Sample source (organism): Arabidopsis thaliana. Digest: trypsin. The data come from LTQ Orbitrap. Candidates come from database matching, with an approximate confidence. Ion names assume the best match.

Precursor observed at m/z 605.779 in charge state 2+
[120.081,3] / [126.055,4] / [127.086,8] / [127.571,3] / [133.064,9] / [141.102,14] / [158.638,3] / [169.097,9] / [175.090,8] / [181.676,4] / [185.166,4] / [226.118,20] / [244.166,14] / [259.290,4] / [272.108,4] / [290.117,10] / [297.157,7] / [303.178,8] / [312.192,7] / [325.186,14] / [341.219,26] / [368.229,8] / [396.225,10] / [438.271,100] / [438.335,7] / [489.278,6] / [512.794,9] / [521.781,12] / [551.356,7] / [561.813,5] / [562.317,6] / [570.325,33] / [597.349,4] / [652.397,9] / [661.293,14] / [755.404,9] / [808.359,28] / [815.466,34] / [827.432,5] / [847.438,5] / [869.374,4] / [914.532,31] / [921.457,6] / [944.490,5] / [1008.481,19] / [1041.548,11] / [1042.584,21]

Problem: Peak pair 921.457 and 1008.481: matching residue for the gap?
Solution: The residue mass of serine (S) is 87.032, which matches the gap of 87.024.

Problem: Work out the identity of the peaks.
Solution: 303.178 = y2 +QR, 661.293 = y5 +END, 808.359 = y6 +F, 921.457 = y7 +L, 1008.481 = y8 +S, 290.117 = b3 +AMS, 272.108 = b3-H2O, 175.090 = a2, 120.081 = F immonium

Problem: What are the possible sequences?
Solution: AMSLFENDQR 0.99
Probable second peptide in the scan: APQVYTIPPPK [z=2] - 169.097 = b2, 244.166 = y2, 297.157 = b3, 341.219 = y3, 396.225 = b4, 438.271 = y4, 551.356 = y5, 815.466 = y7, 914.532 = y8